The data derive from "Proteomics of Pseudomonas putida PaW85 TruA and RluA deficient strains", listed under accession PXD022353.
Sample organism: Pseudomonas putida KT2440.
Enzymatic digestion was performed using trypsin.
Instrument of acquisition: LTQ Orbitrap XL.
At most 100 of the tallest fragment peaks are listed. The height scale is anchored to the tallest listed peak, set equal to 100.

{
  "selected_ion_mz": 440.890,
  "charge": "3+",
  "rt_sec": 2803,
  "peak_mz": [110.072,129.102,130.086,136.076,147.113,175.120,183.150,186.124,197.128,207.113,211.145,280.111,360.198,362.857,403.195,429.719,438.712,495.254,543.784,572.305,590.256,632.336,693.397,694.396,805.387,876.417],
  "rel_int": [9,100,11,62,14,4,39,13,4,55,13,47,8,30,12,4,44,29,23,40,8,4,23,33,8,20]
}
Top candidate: AYPLASKDDQGR
Match probability: 99%
Chemical formula: C56H89N17O20
Explained intensity: 54%
Backbone bonds with an ion: 7 of 11
Protein match: Inosine-5'-monophosphate dehydrogenase (guaB, Q88P22)
Protein's organism: Pseudomonas putida
Order not fixed by the main ion series: A1-Y2, S6-K7, Q10-G11
Assigned peaks: 175.120 -> y1; 360.198 -> y3; 590.256 -> y5; 805.387 -> y7; 403.195 -> y7(2+); 876.417 -> y8; 438.712 -> y8(2+); 495.254 -> y9(2+); 543.784 -> y10(2+); 362.857 -> y10(3+); 207.113 -> a2; 183.150 -> internal PL-CO; 211.145 -> internal PL; 136.076 -> Imm-Y